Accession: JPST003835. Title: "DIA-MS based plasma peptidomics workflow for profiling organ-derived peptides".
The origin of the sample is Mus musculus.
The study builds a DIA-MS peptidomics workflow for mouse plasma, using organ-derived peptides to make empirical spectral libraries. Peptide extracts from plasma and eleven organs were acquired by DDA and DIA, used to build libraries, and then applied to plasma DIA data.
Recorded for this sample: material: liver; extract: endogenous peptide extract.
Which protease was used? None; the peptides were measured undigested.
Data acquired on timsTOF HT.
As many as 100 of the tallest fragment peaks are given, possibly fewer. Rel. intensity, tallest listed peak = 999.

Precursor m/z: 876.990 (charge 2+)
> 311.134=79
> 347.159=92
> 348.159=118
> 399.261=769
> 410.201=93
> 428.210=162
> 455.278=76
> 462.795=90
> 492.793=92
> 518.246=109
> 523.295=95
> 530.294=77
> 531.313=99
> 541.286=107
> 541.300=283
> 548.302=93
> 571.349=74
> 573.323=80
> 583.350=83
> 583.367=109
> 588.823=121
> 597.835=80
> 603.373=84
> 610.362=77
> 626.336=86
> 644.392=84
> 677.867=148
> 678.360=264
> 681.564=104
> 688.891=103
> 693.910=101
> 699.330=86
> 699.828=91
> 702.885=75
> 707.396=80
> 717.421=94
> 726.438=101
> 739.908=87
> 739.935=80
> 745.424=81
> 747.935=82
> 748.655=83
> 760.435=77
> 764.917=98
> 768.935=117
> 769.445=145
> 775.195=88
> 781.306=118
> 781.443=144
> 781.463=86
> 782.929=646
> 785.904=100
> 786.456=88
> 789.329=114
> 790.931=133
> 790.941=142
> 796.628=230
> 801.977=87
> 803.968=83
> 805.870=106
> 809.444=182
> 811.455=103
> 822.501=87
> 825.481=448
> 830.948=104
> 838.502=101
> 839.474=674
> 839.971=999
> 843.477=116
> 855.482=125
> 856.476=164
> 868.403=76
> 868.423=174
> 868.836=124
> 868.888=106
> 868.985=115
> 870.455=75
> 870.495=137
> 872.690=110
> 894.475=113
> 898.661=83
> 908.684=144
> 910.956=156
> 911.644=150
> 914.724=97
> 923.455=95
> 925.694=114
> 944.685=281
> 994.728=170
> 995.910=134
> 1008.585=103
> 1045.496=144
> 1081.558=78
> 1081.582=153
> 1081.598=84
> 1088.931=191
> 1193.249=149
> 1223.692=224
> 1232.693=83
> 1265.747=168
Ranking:
* TASSVLLHTGQKMPLIG	99%
Explained intensity: 36%
Backbone bonds with an ion: 12 of 16
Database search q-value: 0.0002
Neutral mass: 1751.965 Da
Peak assignments: 839.97 -> b16++ isotope | 399.26 -> y4+ | 839.47 -> b16++ | 782.93 -> b15++ | 541.30 -> y10++ | 1223.69 -> b12+ | 809.44 -> b8+ | 428.21 -> b5-H2O+ | 1081.58 -> y10+ | 677.87 -> b13++ | 790.94 -> y15++ | 588.82 -> y11-H2O++ | 843.48 -> y8+ | 830.95 -> b16-NH3++ | 548.30 -> b11++ | 347.16 -> b4+ | 786.46 -> y7+ | 781.46 -> a8+ | 597.84 -> y11++ | 530.29 -> y5+